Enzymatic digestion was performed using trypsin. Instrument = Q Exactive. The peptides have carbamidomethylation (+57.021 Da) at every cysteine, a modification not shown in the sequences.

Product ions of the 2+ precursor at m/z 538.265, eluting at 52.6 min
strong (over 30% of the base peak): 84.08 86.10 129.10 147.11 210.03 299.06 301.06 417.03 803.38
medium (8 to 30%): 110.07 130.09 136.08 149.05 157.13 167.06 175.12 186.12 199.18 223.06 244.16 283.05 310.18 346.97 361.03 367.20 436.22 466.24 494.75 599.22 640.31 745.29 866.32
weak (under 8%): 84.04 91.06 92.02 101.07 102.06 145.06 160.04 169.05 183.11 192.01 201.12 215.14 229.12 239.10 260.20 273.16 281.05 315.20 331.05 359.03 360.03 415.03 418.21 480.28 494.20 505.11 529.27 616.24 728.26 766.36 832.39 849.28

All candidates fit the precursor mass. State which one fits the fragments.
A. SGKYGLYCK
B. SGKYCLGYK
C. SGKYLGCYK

B fits best. Matched b and y ion counts: 8 for A, 12 for B and 10 for C.

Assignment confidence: 99%
Peak assignments:
y(1)+: 147.11
y(2)+: 310.18
y(3)+: 367.20
y(4)+: 480.28
y(5)+: 640.31
y(6)+: 803.38
y(7)++: 466.24
y(8)++: 494.75
b(2)+: 145.06
b(3)+: 273.16
b(4)+: 436.22
b(7)+: 766.36
y(1)-H2O+: 129.10
y(1)-NH3+: 130.09
b(4)-H2O+: 418.21
precursor-H2O++: 529.27
internal YCLG: 494.20
imm K-NH3: 84.08
imm L/I: 86.10
imm Y: 136.08